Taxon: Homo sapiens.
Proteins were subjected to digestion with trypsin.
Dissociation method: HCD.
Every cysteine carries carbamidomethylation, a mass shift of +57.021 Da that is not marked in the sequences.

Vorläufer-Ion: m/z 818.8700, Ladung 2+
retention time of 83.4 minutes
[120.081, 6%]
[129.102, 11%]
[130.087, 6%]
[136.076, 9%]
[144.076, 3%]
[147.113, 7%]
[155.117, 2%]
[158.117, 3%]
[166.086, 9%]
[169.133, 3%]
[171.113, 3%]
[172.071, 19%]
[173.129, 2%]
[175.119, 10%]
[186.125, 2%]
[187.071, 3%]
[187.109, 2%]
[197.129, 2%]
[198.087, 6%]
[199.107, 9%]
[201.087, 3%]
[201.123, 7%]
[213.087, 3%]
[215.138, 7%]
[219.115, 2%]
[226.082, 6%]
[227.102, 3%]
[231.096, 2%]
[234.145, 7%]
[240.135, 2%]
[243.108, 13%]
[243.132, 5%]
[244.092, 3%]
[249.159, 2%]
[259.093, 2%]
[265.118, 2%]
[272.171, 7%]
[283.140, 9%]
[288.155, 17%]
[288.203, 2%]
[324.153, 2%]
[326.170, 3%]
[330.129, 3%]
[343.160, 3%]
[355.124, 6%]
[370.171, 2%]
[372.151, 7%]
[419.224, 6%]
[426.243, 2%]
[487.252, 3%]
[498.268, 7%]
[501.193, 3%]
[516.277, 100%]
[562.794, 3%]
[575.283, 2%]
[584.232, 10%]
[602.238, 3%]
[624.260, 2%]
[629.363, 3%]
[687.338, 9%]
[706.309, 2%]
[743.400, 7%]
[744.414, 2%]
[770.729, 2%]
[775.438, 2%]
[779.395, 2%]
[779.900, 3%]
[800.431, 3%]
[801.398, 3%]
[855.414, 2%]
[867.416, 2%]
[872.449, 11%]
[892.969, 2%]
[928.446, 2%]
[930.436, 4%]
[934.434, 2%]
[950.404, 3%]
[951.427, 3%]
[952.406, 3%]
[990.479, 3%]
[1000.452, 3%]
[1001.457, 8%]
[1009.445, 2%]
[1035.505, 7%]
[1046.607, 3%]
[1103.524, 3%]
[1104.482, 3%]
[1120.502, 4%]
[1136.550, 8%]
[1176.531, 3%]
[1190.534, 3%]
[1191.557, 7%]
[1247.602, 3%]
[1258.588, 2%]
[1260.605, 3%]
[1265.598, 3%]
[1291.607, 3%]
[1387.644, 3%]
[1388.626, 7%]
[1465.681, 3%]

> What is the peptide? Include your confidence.
(carb)-QAEETYENIPGQSK
Estimated confidence: 0.99
Not ruled out: none found

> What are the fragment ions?
129.102 (y1-H2O), 130.087 (y1-NH3), 136.076 (imm. Y), 144.076 (a1), 147.113 (y1), 172.071 (b1), 201.087 (int AE), 213.087 (int ET-H2O), 226.082 (b2-NH3), 231.096 (int ET), 234.145 (y2), 243.108 (b2), 244.092 (int EN), 259.093 (int EE), 265.118 (int TY), 283.140 (int PGQ), 330.129 (int AEE), 355.124 (b3-NH3), 370.171 (int PGQS), 372.151 (b3), 419.224 (y4), 498.268 (y5-H2O), 501.193 (b4), 516.277 (y5), 584.232 (b5-H2O), 602.238 (b5), 629.363 (y6), 743.400 (y7), 855.414 (y8-NH3), 872.449 (y8), 1035.505 (y9), 1136.550 (y10), 1265.598 (y11), 1465.681 (y13)

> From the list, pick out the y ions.
y1, y2, y4, y5, y6, y7, y8, y9, y10, y11 and y13.

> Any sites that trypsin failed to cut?
There are none.

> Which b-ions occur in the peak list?
b1, b2, b3, b4 and b5.

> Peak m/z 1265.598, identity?
The peak at m/z 1265.598 is y11: the last 11 residues (ETYENIPGQSK), charge 1+.